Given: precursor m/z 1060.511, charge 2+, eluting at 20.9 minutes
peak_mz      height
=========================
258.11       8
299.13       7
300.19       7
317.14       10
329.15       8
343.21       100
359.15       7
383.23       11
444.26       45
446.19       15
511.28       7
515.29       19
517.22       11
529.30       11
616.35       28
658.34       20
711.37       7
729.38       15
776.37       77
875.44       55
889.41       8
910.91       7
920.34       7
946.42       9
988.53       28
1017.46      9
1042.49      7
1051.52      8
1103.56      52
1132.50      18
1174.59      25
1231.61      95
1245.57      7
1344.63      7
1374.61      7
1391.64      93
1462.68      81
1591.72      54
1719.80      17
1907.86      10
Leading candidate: IVSTQEAC(cam)GADIVC(cam)TATPAR (very strong)
Molecular formula: C86H146N26O32S2; Calculated mass: 2119.0038 Da; Explained intensity: 97%; From protein: Putative alanine dehydrogenase (MXAN_7463, Q1CVK6); Location: 178-197
Peaks accounted for:
ion	m/z
int(QE)	258.11
int(STQ-H2O)	299.13
b3	300.19
int(STQ)	317.14
int(QEA)	329.15
y3	343.21
int(TQE)	359.15
b4-H2O	383.23
y4	444.26
int(STQE)	446.19
b5-H2O	511.28
y5	515.29
b5	529.30
y6	616.35
b6	658.34
b7-H2O	711.37
b7	729.38
y7	776.37
y8	875.44
b8	889.41
y17 2+	910.91
b9	946.42
y9	988.53
b10	1017.46
y10	1103.56
b11	1132.50
y11	1174.59
y12	1231.61
b12	1245.57
b13	1344.63
y13-NH3	1374.61
y13	1391.64
y14	1462.68
y15	1591.72
y16	1719.80
y18	1907.86

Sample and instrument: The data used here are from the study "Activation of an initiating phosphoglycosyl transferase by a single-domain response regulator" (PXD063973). The biological material was derived from Myxococcus xanthus DK 1622. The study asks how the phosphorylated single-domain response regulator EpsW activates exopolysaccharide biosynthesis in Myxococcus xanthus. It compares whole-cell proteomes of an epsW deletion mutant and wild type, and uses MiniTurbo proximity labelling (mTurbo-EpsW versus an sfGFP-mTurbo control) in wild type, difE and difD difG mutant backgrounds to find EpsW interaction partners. Conditions of this sample: strain: DK1622 background; material: cells. Digestion enzyme: trypsin. Data were collected with HCD fragmentation on Orbitrap Exploris 480.